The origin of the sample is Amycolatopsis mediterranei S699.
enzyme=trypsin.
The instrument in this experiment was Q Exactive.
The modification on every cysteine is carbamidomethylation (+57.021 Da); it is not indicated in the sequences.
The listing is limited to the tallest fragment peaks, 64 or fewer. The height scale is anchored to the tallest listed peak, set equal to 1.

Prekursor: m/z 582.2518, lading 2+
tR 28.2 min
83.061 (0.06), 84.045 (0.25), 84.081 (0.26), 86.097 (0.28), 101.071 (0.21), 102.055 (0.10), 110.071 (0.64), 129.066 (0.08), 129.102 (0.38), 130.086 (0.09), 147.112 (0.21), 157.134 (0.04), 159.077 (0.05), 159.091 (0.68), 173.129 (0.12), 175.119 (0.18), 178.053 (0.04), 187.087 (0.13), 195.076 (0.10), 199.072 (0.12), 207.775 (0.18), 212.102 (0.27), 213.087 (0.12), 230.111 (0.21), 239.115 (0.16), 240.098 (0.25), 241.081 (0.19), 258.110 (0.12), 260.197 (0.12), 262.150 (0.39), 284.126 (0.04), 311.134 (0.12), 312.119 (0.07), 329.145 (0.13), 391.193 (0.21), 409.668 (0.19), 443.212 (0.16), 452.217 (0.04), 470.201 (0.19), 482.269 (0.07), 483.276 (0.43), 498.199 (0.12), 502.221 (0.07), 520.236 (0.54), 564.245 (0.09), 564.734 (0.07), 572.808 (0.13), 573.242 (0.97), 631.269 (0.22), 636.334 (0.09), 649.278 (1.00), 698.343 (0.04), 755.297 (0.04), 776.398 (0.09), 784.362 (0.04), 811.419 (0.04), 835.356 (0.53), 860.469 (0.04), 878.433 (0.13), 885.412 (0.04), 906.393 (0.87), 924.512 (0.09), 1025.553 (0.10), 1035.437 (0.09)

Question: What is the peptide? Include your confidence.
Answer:
#1 QEAWEEESR (confidence 0.99)

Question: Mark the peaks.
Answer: 649.278 = y5 | 573.242 = prec-H2O²⁺ | 906.393 = y7 | 159.091 = imm W | 520.236 = y4 | 835.356 = y6 | 262.150 = y2 | 240.098 = b2-H2O | 84.045 = imm E-H2O | 631.269 = y5-H2O | 230.111 = a2 | 391.193 = y3 | 101.071 = a1 | 409.668 = y6-NH3²⁺ | 241.081 = b2-NH3 | 175.119 = y1 | 329.145 = b3 | 311.134 = b3-H2O | 498.199 = b4-NH3 | 258.110 = b2 | 102.055 = imm E | 1035.437 = y8 | 312.119 = b3-NH3 | 502.221 = y4-H2O | 755.297 = b6-H2O